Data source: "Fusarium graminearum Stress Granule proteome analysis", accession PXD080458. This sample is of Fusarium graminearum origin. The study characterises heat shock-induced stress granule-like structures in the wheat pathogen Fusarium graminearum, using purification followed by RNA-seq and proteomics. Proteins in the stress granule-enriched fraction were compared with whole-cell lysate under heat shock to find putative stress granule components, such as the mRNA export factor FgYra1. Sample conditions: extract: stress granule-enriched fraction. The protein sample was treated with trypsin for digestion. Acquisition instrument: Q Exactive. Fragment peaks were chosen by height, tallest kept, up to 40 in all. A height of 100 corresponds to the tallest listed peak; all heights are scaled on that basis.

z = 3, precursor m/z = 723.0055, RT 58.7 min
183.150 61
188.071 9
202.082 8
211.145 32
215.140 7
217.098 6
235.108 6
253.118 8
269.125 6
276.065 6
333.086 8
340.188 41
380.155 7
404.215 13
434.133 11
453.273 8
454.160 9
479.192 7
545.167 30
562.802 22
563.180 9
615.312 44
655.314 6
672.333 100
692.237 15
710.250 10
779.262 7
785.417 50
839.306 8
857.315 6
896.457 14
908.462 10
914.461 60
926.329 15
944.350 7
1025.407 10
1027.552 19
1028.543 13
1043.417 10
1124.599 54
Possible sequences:
1) ETGC[+57.0215]DFFSVPIELGPNGAEK (very high)
Calculated mass: 2165.9939 Da
Share of listed intensity explained: 88%
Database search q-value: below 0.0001
Protein: Malate dehydrogenase (FUG_LOCUS477641, A0A2H3HF96)
Species: Gibberella zeae
Measured neutral mass: 2165.995 Da
Order taken from the database: E1-D5, P15-N16, G17-K20
Ion assignments: 183.150 = int(PI-CO), 211.145 = int(PI), 217.098 = int(FS-H2O), 235.108 = int(FS), 269.125 = int(GPN), 276.065 = int(C[+57.0215]D), 333.086 = int(GC[+57.0215]D), 340.188 = int(PIE), 404.215 = y4+, 434.133 = int(TGC[+57.0215]D), 453.273 = int(PIEL), 545.167 = b5-H2O+, 562.802 = y11++, 563.180 = b5+, 615.312 = y6+, 672.333 = y7+, 692.237 = b6-H2O+, 710.250 = b6+, 785.417 = y8+, 839.306 = b7-H2O+, 857.315 = b7+, 896.457 = y9-H2O+, 914.461 = y9+, 926.329 = b8-H2O+, 944.350 = b8+, 1025.407 = b9-H2O+, 1027.552 = y10+, 1043.417 = b9+, 1124.599 = y11+